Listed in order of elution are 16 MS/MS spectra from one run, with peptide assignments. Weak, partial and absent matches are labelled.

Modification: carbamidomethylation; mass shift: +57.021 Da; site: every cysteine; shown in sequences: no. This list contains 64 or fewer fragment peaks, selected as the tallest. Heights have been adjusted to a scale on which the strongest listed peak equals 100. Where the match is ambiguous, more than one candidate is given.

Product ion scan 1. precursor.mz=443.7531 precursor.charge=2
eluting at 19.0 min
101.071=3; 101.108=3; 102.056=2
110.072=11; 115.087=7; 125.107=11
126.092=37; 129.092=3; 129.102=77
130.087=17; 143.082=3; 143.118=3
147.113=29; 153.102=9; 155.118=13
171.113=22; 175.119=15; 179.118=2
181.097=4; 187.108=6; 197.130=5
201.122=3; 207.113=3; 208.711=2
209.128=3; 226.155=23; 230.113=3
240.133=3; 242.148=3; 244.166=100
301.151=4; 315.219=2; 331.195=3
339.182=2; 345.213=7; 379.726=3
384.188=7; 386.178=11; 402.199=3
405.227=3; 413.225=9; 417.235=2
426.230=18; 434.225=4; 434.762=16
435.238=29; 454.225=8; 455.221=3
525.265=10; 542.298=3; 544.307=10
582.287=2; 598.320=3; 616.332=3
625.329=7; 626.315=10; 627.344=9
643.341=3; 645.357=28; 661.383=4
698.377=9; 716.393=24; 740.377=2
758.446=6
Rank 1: (+42.01)-KATGAATPK
Assignment confidence: fairly confident, 90%
Precursor mass error: -0.4 ppm
Backbone bonds with an ion: 6 of 8
From protein: Histone H1.4 (H1-4, P10412)
Measured neutral mass: 885.492 Da
Peaks accounted for: 101.108 is imm(K), 115.087 is int(AA-CO), 129.102 is y1-H2O, 130.087 is y1-NH3, 143.082 is int(AA), 143.118 is a1, 147.113 is y1, 171.113 is b1, 226.155 is y2-H2O, 230.113 is int(ATG), 242.148 is b2, 244.166 is y2, 301.151 is int(ATGA), 345.213 is y3, 435.238 is parent-NH3^2, 454.225 is b5-NH3, 525.265 is b6-NH3, 542.298 is b6, 544.307 is y6, 625.329 is b7-H2O, 626.315 is b7-NH3, 627.344 is y7-H2O, 643.341 is b7, 645.357 is y7, 698.377 is y8-H2O, 716.393 is y8

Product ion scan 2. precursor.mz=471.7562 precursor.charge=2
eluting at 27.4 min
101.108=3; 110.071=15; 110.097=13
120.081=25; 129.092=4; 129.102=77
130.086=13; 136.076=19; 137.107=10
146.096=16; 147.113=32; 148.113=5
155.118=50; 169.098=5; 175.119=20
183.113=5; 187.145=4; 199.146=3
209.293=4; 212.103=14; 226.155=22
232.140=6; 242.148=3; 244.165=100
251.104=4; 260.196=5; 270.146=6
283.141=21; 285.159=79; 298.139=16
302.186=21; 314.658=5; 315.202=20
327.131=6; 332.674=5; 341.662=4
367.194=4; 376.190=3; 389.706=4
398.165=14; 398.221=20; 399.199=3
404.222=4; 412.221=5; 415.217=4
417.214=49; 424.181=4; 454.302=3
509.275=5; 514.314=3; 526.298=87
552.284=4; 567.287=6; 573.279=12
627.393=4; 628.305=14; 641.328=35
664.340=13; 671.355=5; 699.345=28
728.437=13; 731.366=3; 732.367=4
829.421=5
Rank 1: (+26.02)-FKDPNAPK
Assignment confidence: fairly confident, 90%
Precursor mass error: +0.8 ppm
Backbone bonds with an ion: 5 of 7
Measured neutral mass: 941.498 Da
Peaks accounted for: 101.108 is imm(K), 120.081 is imm(F), 129.102 is y1-H2O, 130.086 is y1-NH3, 146.096 is a1, 147.113 is y1, 169.098 is int(AP), 212.103 is int(PN), 226.155 is y2-H2O, 244.165 is y2, 283.141 is int(PNA), 285.159 is b2-NH3, 302.186 is b2, 314.658 is b5^2, 315.202 is y3, 327.131 is int(DPN), 341.662 is b6-NH3^2, 398.165 is int(DPNA), 399.199 is b3-H2O, 412.221 is y4-NH3, 417.214 is b3, 509.275 is y5-NH3, 526.298 is y5, 628.305 is b5, 641.328 is y6, 671.355 is a6, 699.345 is b6

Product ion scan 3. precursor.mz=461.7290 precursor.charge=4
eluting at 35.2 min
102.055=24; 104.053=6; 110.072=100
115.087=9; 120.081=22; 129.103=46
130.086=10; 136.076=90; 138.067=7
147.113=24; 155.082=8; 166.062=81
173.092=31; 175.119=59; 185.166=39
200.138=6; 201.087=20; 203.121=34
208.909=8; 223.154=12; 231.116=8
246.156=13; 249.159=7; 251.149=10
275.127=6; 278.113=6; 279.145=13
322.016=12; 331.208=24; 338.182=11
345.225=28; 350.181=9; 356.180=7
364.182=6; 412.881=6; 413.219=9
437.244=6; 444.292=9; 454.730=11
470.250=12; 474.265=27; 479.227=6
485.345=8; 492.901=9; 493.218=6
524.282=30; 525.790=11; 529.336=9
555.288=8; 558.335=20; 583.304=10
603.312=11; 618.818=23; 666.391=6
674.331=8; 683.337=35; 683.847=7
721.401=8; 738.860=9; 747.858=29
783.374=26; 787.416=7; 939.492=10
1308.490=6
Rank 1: (+27.99)-HIAEEADRKYEEVAR
Assignment confidence: fairly confident, 85%
Precursor mass error: +0.5 ppm
Backbone bonds with an ion: 12 of 14
Measured neutral mass: 1842.887 Da
Peaks accounted for: 102.055 is imm(E), 110.072 is imm(H), 136.076 is imm(Y), 138.067 is a1, 166.062 is b1, 173.092 is int(AE-CO), 175.119 is y1, 201.087 is int(AE), 246.156 is y2, 251.149 is a2, 279.145 is b2, 345.225 is y3, 350.181 is b3, 412.881 is y10^3, 413.219 is y10^3 isotope, 474.265 is y4, 479.227 is b4, 525.790 is y8^2, 583.304 is y9^2, 603.312 is y5, 618.818 is y10^2, 674.331 is y11-H2O^2, 683.337 is y11^2, 738.860 is y12-H2O^2, 747.858 is y12^2, 783.374 is y13^2

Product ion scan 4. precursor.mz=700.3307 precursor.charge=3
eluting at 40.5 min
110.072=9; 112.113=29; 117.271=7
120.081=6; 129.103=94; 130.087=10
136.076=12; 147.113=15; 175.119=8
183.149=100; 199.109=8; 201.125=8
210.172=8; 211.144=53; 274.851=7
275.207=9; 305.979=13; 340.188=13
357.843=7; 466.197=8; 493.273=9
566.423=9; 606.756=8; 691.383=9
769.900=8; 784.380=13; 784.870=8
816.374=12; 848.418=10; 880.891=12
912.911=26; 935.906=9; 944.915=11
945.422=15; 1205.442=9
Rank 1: (+26.02)-LAEQAERYDEM(+15.99)VESMKK
Assignment confidence: doubtful, 35%
Measured neutral mass: 2097.970 Da
Peaks accounted for: 112.113 is a1, 129.103 is y1-H2O, 130.087 is y1-NH3, 136.076 is imm(Y), 147.113 is y1, 183.149 is a2, 211.144 is b2, 275.207 is y2, 340.188 is b3, 493.273 is y4, 784.380 is y13-CH4SO^2, 816.374 is y13^2, 912.911 is b15^2, 935.906 is y15-H2O^2, 944.915 is y15^2, 945.422 is y15^2 isotope

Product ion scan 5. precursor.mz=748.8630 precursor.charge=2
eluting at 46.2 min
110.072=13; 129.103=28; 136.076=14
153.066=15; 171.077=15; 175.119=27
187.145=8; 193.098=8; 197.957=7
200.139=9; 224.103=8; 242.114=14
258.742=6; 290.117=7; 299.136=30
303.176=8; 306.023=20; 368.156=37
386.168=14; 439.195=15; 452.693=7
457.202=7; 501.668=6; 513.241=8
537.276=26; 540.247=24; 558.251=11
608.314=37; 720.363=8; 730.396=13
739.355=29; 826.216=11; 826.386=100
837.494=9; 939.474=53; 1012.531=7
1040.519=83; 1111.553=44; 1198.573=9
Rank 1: (+42.01)-AGAGSATLSMAYAGAR
Assignment confidence: fairly confident, 90%
Precursor mass error: +1.7 ppm
Backbone bonds with an ion: 12 of 15
From protein: Malate dehydrogenase, mitochondrial (MDH2, P40926)
Measured neutral mass: 1495.711 Da
Peaks accounted for: 136.076 is imm(Y), 153.066 is b2-H2O, 171.077 is b2, 175.119 is y1, 224.103 is b3-H2O, 242.114 is b3, 290.117 is int(SMA), 299.136 is b4, 303.176 is y3, 368.156 is b5-H2O, 386.168 is b5, 439.195 is b6-H2O, 457.202 is b6, 537.276 is y5, 540.247 is b7-H2O, 558.251 is b7, 608.314 is y6, 739.355 is y7, 826.386 is y8, 939.474 is y9, 1040.519 is y10, 1111.553 is y11, 1198.573 is y12

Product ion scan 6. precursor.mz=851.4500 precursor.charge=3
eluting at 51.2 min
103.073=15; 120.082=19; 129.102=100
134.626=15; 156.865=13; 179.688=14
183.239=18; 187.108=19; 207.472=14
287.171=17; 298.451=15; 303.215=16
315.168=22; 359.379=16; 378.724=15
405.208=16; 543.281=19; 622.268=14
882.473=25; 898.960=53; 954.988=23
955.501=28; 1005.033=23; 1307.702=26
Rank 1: VSGGLEVLAEKCPNLTHLNLSGNK at M+2
Assignment confidence: fairly confident, 85%
Backbone bonds with an ion: 7 of 23
From protein: Acidic leucine-rich nuclear phosphoprotein 32 family member A (ANP32A, P39687)
Measured neutral mass: 2551.328 Da (M+2 peak)
Peaks accounted for: 129.102 is y1-H2O, 187.108 is b2, 405.208 is y4, 543.281 is b6, 882.473 is y8, 954.988 is y17^2, 955.501 is b10, 1307.702 is y12

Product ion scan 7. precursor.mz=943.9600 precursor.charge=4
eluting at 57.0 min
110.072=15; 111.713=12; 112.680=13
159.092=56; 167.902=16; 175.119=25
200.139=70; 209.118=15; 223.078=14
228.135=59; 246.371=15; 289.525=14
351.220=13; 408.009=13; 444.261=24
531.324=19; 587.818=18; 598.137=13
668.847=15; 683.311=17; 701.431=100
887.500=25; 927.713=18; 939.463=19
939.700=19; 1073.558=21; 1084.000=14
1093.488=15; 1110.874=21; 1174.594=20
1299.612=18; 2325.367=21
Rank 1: NLSQILSDREEIAHNM(+15.99)QSTLDDATDAWGIKVER at M+1
Assignment confidence: doubtful, 30%
Close rivals: NLSQILSDREEIAHN(+0.98)M(+15.99)QSTLDDATDAWGIKVER [doubtful, 20%]; NLSQILSDREEIAHNM(+15.99)Q(+0.98)STLDDATDAWGIKVER [doubtful, 5%]
Measured neutral mass: 3771.811 Da (M+1 peak)
Peaks accounted for for the first candidate: 110.072 is imm(H), 159.092 is imm(W), 175.119 is y1, 200.139 is a2, 228.135 is b2, 351.220 is y6^2, 444.261 is y7^2, 531.324 is y4, 587.818 is y10^2, 701.431 is y6, 887.500 is y7, 927.713 is parent-CH4SO^4, 939.463 is parent-NH3^4, 1073.558 is y9, 1084.000 is b19-NH3^2, 1299.612 is b23^2

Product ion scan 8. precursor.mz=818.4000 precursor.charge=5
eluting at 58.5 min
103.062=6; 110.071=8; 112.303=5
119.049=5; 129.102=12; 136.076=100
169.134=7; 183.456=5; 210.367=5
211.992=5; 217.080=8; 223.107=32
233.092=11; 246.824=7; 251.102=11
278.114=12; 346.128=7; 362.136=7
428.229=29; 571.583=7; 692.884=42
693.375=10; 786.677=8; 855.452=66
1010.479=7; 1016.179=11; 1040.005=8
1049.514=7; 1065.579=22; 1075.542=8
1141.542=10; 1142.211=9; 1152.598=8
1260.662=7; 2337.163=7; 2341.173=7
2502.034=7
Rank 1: YSEEGVYNVQYSFIKEAEHHCLLHSPIPVNCPIR at M+2
Assignment confidence: tentative, 50%
Close rivals: YSEEGVYN(+0.98)VQYSFIKEAEHHCLLHSPIPVNCPIR at M+1 [doubtful, 10%]
Measured neutral mass: 4086.964 Da (M+2 peak)
Peaks accounted for for the first candidate: 110.071 is imm(H), 136.076 is imm(Y), 217.080 is int(SE), 223.107 is a2, 233.092 is b2-H2O, 251.102 is b2, 278.114 is int(YN), 362.136 is b3-H2O, 428.229 is y7^2, 692.884 is y12-H2O^2, 693.375 is y12-NH3^2, 855.452 is y7, 1040.005 is y17^2, 1065.579 is y9, 1075.542 is y18^2, 1152.598 is y10, 1260.662 is y21^2

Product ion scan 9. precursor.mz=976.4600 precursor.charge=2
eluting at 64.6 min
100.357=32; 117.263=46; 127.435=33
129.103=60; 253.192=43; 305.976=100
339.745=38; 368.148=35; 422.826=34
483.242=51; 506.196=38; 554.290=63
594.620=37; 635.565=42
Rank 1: (+26.02)-LLDDAMAADKSDEWFAK
Assignment confidence: doubtful, 35%
Measured neutral mass: 1950.905 Da
Peaks accounted for: 129.103 is y1-H2O, 253.192 is b2, 483.242 is b4, 554.290 is b5

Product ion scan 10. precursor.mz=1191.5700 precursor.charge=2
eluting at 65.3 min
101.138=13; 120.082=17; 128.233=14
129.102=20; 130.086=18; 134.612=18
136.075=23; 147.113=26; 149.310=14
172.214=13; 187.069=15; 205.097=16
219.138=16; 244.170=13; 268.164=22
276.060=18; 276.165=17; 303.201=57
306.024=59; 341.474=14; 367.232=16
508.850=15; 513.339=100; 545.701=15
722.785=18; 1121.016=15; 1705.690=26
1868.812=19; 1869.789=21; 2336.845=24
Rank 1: FGVEAFSDCLRYEMYPLGVK at M+1
Assignment confidence: tentative, 60%
Measured neutral mass: 2381.125 Da (M+1 peak)
Peaks accounted for: 120.082 is imm(F), 129.102 is y1-H2O, 130.086 is y1-NH3, 136.075 is imm(Y), 147.113 is y1, 205.097 is b2, 268.164 is int(PLG), 276.165 is a3, 303.201 is y3, 367.232 is int(PLGV), 513.339 is y5, 1868.812 is b15

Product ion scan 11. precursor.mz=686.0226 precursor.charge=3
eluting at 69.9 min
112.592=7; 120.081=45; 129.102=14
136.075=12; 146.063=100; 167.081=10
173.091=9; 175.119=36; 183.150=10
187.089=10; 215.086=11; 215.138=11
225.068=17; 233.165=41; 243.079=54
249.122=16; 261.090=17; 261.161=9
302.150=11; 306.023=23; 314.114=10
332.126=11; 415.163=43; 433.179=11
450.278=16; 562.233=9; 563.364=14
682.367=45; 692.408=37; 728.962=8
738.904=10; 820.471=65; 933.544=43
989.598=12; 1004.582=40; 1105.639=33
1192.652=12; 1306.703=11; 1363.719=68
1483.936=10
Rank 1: (+42.01)-MSATFIGNSTAIQELFKR
Assignment confidence: fairly confident, 90%
Precursor mass error: +0.0 ppm
Backbone bonds with an ion: 15 of 17
Measured neutral mass: 2055.046 Da
Peaks accounted for: 120.081 is imm(F), 146.063 is a1, 173.091 is int(AT), 175.119 is y1, 233.165 is int(FI-CO), 243.079 is b2-H2O, 249.122 is int(TF), 261.090 is b2, 261.161 is int(FI), 314.114 is b3-H2O, 332.126 is b3, 415.163 is b4-H2O, 433.179 is b4, 450.278 is y3, 562.233 is b5-H2O, 563.364 is y4, 682.367 is y12^2, 692.408 is y5, 738.904 is y13^2, 820.471 is y6, 933.544 is y7, 1004.582 is y8, 1105.639 is y9, 1192.652 is y10, 1306.703 is y11, 1363.719 is y12

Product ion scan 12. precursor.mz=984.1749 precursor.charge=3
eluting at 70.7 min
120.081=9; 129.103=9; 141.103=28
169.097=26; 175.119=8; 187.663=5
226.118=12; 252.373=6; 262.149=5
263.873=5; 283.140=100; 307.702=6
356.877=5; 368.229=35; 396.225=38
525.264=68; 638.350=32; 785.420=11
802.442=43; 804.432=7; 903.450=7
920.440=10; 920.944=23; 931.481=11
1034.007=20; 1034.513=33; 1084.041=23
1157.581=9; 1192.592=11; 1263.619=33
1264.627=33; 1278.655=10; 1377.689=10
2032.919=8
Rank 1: (+26.02)-AAGGIELFVGGIGPDGHIAFNEPGSSLVSR
Assignment confidence: fairly confident, 90%
Precursor mass error: +1.5 ppm
Backbone bonds with an ion: 15 of 29
From protein: Glucosamine-6-phosphate deaminase 1 (GNPDA1, P46926)
Measured neutral mass: 2949.503 Da
Peaks accounted for: 120.081 is imm(F), 141.103 is a2, 169.097 is b2, 175.119 is y1, 226.118 is b3, 262.149 is y2, 283.140 is b4, 368.229 is a5, 396.225 is b5, 525.264 is b6, 638.350 is b7, 785.420 is b8, 802.442 is y8, 920.440 is y18^2, 931.481 is y9, 1034.007 is y21^2, 1034.513 is y21^2 isotope, 1192.592 is y11, 1263.619 is y12, 1264.627 is y12 isotope

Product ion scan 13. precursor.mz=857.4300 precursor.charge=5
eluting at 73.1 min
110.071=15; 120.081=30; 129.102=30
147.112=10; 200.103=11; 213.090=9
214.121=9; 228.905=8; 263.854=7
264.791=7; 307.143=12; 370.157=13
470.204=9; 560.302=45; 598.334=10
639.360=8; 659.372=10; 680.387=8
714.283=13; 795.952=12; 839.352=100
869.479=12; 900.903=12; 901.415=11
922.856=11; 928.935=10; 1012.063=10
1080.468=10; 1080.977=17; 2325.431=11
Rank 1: EKNQPEVDMSDRGISNMLDVN(+0.98)GLFTLSHITQLVLSHNK at M+2
Assignment confidence: doubtful, 35%
Close rivals: EKNQPEVDMSDRGISN(+0.98)MLDVNGLFTLSHITQLVLSHNK at M+2 [doubtful, 10%]; EKN(+0.98)QPEVDMSDRGISNMLDVNGLFTLSHITQLVLSHNK at M+2 [doubtful, 10%]
Measured neutral mass: 4282.114 Da (M+2 peak)
Peaks accounted for for the first candidate: 110.071 is imm(H), 120.081 is imm(F), 129.102 is y1-H2O, 147.112 is y1, 598.334 is y5, 795.952 is y14^2, 869.479 is y15^2, 900.903 is b16^2, 1012.063 is y18^2, 1080.468 is b19^2, 1080.977 is b19^2 isotope

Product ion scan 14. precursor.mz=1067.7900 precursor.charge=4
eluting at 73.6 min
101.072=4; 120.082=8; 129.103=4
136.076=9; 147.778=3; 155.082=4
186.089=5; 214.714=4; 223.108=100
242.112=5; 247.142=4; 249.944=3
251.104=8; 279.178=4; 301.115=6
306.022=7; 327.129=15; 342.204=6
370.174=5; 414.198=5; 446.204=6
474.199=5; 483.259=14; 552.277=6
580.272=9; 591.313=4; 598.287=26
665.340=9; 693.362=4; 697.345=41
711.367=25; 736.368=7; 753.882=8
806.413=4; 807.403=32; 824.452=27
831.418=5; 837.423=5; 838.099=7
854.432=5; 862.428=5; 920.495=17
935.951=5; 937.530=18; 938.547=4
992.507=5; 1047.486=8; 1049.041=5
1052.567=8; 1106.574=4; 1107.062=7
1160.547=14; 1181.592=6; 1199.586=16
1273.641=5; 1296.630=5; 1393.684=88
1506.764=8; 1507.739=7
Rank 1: SYPGSQLDILIDQGKDDQFLLDGQLLPDNFIAACTEKK at M+2
Assignment confidence: tentative, 50%
Measured neutral mass: 4267.131 Da (M+2 peak)
Peaks accounted for: 101.072 is imm(Q), 120.082 is imm(F), 129.103 is y1-H2O, 136.076 is imm(Y), 155.082 is int(PG), 186.089 is int(QG), 223.108 is a2, 242.112 is int(PGS), 251.104 is b2, 301.115 is int(DQG), 327.129 is int(PDN), 342.204 is int(LDI), 370.174 is int(PGSQ), 414.198 is int(IDQG), 474.199 is b5-H2O, 483.259 is int(PGSQL), 591.313 is y10^2, 598.287 is int(PGSQLD), 665.340 is y5, 697.345 is y12^2, 736.368 is y6, 753.882 is y13^2, 807.403 is y7, 920.495 is y8, 1181.592 is y10, 1296.630 is y11, 1393.684 is y12, 1506.764 is y13

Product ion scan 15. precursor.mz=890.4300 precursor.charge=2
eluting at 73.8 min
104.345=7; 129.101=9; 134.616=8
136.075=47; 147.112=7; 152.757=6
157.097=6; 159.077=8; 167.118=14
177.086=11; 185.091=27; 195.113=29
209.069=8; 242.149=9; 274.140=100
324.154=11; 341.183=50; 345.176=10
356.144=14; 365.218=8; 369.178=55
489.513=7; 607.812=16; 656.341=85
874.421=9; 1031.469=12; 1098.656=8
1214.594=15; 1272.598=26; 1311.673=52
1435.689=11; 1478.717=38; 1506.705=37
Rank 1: (+42.01)-ENDFDRLVLQYAPSA
Assignment confidence: doubtful, 30%
Measured neutral mass: 1778.845 Da
Peaks accounted for: 136.075 is imm(Y), 159.077 is y2-H2O, 177.086 is y2, 274.140 is y3, 345.176 is y4, 1031.469 is b8, 1272.598 is b10, 1435.689 is b11, 1478.717 is a12, 1506.705 is b12

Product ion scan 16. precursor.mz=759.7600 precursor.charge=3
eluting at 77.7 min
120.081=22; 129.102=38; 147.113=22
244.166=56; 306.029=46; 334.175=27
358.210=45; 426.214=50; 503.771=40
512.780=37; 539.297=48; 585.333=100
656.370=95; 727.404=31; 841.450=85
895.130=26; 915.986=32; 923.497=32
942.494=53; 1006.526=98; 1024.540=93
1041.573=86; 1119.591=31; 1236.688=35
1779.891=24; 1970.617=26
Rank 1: (+42.01)-VFHLLGVDTLVVTNAAGGLNPK
Assignment confidence: leaning, 80%
Measured neutral mass: 2276.258 Da
Peaks accounted for: 120.081 is imm(F), 129.102 is y1-H2O, 147.113 is y1, 244.166 is y2, 358.210 is y3, 426.214 is b3, 503.771 is b9-H2O^2, 512.780 is b9^2, 539.297 is b4, 585.333 is y6, 656.370 is y7, 727.404 is y8, 841.450 is y9, 923.497 is b8, 942.494 is y10, 1006.526 is b9-H2O, 1024.540 is b9, 1041.573 is y11, 1236.688 is b11

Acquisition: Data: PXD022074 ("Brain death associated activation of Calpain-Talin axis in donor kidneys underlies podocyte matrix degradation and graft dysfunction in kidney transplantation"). Sample from Homo sapiens. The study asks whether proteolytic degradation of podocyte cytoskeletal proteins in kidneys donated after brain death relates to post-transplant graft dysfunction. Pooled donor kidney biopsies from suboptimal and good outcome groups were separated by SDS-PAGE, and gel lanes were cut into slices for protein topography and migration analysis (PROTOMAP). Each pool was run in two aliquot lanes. Sample conditions: run type: fraction series; material: kidney cortex biopsy, pooled; fraction: gel slice 17. Proteins were proteolysed with trypsin. Measurements were performed with Q Exactive HF as the instrument.